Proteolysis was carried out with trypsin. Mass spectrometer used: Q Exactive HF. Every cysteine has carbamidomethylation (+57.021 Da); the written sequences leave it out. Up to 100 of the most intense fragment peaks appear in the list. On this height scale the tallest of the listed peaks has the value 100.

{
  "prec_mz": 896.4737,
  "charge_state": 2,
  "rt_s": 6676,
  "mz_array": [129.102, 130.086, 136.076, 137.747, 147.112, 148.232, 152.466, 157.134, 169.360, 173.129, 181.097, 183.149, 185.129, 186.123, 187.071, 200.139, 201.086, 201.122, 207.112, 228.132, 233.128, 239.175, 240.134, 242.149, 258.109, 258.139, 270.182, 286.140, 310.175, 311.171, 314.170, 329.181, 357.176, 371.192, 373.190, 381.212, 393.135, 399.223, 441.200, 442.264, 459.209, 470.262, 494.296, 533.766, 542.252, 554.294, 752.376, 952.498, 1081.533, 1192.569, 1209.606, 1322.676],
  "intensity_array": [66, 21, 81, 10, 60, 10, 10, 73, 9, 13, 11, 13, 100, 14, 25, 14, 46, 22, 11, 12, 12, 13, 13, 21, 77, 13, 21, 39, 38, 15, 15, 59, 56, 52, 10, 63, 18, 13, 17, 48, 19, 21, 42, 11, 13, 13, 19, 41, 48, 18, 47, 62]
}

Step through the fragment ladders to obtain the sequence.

Given a precursor m/z of 896.4737 and a charge of 2+, the neutral mass equals 1790.933 Da.

y series, read from the C-terminus, starting from water plus a proton (19.018):
y1 147.112: +128.094 = K
y2 310.175: +163.063 = Y
y3 381.212: +71.037 = A
y4 494.296: +113.084 = L/I
y6 752.376: +258.080 = tentatively E + E
y8 952.498: +200.122 = tentatively L/I + S, or T + V, order unknown
y9 1081.533: +129.035 = E
y10 1209.606: +128.073 = Q
y11 1322.676: +113.070 = L/I
From the last y ion up to MH+: 469.26 = a gap of unknown composition

For the b series, read from the N-terminus and start from a proton (1.007):
b2 185.129: +184.122 = tentatively A + L/I, order unknown
b3 314.170: +129.041 = E
b4 371.192: +57.022 = G
b5 470.262: +99.070 = V

Reading, N- to C-terminus: [184.122 Da]EGVLQE[200.122 Da][258.080 Da]LAYK (unresolved stretches are given as masses). Any L could be I.

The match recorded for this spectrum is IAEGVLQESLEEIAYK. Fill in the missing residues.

184.122 = IA (calculated 184.121)
200.122 = SL (calculated 200.116)
258.080 = EE (calculated 258.085)
Total: 1790.930 Da calculated, 1790.933 Da from the precursor.

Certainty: almost certain, 99%
Fragment annotation:
  147.112 y1
  310.175 y2
  381.212 y3
  494.296 y4
  752.376 y6
  952.498 y8
  1081.533 y9
  1209.606 y10
  1322.676 y11
  185.129 b2
  314.170 b3
  371.192 b4
  470.262 b5
  129.102 y1-H2O
  130.086 y1-NH3
  1192.569 y10-NH3
  157.134 a2
  442.264 a5
  173.129 internal SL-CO
  187.071 internal EG
  201.086 internal AE
  201.122 internal SL
  242.149 internal LQ
  258.109 internal QE
  270.182 internal GVL
  286.140 internal EGV
  357.176 internal AEGV
  399.223 internal EGVL
  459.209 internal ESLE
  136.076 imm. Y